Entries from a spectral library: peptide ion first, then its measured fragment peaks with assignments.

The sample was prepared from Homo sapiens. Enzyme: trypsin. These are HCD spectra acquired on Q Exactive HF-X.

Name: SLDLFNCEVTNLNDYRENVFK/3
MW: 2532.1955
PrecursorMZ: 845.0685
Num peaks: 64
175.118 229
183.149 146
185.128 331
185.164 108
187.143 198
197.127 144 y3 2+
199.179 207
201.123 853 b2
202.088 156
211.143 132
212.102 110
213.087 99
215.138 202
216.098 102
220.680 164
227.175 132
229.117 240
233.164 124
240.133 163
258.143 97
276.169 97 y2-H2O
294.180 241 y2
310.175 98
316.149 999 b3
347.098 104 int(NCE)
470.222 97
485.276 191
560.264 190
572.335 253
672.361 110
687.360 103
689.367 141
735.939 97
756.869 161 y12 2+
776.392 136
853.450 103
922.429 184 y15 2+
934.169 116
934.491 167
946.456 113
955.492 200 y7
979.447 219 y16 2+
979.957 370
986.552 289
987.540 218
1016.587 344
1017.592 543
1018.574 227
1029.524 119
1044.970 100
1052.987 280 y17 2+
1087.610 140
1088.622 456
1167.033 166 y19 2+
1184.547 136 y9
1201.689 135
1219.634 149
1307.660 100
1411.671 114 y11
1512.725 142 y12
1820.093 123
1820.564 259
1821.160 244
1822.022 171
Est. probability: 99%